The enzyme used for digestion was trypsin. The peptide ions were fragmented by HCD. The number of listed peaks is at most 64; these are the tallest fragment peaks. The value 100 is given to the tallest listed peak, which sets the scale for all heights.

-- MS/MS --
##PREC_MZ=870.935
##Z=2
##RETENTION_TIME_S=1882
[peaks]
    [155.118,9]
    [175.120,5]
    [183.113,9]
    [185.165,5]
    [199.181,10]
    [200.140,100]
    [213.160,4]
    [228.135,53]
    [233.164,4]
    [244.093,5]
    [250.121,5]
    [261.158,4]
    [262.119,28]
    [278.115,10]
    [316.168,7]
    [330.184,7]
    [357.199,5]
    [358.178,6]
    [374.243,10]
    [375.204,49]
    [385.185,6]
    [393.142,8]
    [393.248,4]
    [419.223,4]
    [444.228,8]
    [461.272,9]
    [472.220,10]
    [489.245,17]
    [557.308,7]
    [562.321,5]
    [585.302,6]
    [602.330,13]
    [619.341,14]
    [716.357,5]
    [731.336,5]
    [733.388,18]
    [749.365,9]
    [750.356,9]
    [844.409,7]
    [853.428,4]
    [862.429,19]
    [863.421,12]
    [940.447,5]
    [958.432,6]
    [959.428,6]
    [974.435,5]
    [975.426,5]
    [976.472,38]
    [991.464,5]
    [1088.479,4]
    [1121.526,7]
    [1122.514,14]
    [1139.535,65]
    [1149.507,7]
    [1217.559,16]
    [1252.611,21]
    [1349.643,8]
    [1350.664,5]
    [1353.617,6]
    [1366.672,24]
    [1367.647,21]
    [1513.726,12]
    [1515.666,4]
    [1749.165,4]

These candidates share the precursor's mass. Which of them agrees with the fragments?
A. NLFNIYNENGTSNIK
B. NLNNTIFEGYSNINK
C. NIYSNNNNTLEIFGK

A; NLFNIYNENGTSNIK. Number of matched b and y ions: 16 for A, 5 for B and 3 for C.

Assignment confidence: high, 99%
Interpreted peaks: a2 (200.140), b2 (228.135), internal LF-CO (233.164), internal NE (244.093), internal YN-CO (250.121), internal LF (261.158), internal FN (262.119), internal YN (278.115), b3-NH3 (358.178), y3 (374.243), b3 (375.204), y4 (461.272), b4-NH3 (472.220), b4 (489.245), y5 (562.321), b5-NH3 (585.302), b5 (602.330), y6 (619.341), y7-NH3 (716.357), y7 (733.388), y8-H2O (844.409), y8 (862.429), y9 (976.472), b8-NH3 (991.464), y10-H2O (1121.526), b9 (1122.514), y10 (1139.535), y11 (1252.611), y12-NH3 (1349.643), y12 (1366.672), y13 (1513.726)